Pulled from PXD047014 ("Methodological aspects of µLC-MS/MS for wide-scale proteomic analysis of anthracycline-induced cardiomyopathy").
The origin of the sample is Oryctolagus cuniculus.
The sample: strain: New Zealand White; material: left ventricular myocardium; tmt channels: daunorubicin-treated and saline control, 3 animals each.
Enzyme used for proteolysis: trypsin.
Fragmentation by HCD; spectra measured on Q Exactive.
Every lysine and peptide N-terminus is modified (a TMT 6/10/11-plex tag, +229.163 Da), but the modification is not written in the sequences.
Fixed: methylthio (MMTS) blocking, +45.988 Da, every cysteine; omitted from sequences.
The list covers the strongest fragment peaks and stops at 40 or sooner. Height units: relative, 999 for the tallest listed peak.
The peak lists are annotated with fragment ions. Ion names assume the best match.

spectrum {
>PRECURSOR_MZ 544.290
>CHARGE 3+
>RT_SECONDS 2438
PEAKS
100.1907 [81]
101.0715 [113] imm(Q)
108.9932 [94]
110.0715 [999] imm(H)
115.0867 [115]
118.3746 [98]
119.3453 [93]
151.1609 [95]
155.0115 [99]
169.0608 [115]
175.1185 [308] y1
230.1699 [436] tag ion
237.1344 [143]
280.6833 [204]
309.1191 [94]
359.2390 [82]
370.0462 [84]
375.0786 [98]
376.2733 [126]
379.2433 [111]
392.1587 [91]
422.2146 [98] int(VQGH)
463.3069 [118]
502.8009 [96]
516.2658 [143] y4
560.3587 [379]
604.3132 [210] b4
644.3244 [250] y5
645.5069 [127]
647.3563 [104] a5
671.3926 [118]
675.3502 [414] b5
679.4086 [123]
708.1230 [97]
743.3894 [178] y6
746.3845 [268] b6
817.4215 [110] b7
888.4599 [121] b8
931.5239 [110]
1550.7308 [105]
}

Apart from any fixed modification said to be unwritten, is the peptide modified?
No, none.

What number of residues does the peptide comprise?
14 residues.

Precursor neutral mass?
Mass (neutral) 1629.848 Da, computed as (m/z − 1.00728) × 3.

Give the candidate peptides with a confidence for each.
STEGAAAAVQGHFR
Estimated confidence: near certain